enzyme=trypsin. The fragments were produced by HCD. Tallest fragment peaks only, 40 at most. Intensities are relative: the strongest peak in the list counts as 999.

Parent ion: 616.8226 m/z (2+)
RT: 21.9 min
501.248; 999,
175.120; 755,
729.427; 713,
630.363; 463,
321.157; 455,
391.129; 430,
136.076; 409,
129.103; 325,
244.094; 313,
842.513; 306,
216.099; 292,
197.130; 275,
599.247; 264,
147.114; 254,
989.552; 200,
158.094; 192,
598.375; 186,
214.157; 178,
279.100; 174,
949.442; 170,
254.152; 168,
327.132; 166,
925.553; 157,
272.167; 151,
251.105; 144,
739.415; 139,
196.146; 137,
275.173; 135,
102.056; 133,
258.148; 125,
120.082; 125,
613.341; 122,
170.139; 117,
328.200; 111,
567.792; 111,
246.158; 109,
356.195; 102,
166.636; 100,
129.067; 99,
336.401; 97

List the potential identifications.
NEM(+15.99)IVQNLQK
Match confidence: secure, 99%

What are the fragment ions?
y1 +K 147.114; y2 +Q 275.173; y5 +QNL 630.363; y6 +V 729.427; y7 +I 842.513; y8 +M(+15.99) 989.552; b2 +NE 244.094; b3 +M(+15.99) 391.129; y1-H2O 129.103; y2-NH3 258.148; y5-NH3 613.341; y8-CH4SO 925.553; b3-CH4SO 327.132; a2 216.099; int. QNL 356.195; immonium E 102.056

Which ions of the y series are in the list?
y1, y2, y5, y6, y7 and y8.

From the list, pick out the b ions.
b2 and b3.